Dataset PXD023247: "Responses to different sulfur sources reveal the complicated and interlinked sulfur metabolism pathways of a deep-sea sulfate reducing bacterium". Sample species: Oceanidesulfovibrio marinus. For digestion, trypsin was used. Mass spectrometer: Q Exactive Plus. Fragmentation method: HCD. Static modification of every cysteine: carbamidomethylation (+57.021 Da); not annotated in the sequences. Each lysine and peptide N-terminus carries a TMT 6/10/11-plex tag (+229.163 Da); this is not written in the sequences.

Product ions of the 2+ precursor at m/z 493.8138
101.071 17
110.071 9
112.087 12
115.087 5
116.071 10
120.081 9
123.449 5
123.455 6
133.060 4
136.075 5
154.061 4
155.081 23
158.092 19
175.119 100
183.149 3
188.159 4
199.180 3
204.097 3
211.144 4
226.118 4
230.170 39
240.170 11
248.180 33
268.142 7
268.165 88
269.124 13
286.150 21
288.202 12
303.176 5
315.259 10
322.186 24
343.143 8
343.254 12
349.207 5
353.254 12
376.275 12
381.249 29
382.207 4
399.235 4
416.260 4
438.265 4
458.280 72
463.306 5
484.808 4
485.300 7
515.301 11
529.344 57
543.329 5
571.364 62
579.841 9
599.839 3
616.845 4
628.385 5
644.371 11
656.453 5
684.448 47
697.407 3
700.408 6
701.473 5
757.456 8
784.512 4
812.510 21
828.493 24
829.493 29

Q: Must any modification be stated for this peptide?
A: None to report.

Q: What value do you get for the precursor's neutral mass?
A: First m/z − 1.00728, then × 2: 985.613 Da.

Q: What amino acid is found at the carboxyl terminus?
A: It is arginine (R).

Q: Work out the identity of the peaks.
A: 175.119 y1+, 458.280 b2+, 571.364 b3+, 529.344 y5+, 230.170 intact tag, 812.510 b6+, 158.092 y1-NH3+, 343.254 b1+, 112.087 immonium R-NH3, 288.202 y2+, 644.371 y6+, 315.259 a1+, 485.300 parent-NH3++, 784.512 a6+, 416.260 y4+, 484.808 parent-H2O++, 399.235 y4-NH3+

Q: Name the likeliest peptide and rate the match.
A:
* IDLAGLR | very likely, 85%

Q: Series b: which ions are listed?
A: b1, b2, b3 and b6.

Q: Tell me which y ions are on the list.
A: y1, y2, y4, y5 and y6.

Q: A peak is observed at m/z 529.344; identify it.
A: Identity of m/z 529.344: y5+ - the last 5 residues (LAGLR), charge 1+.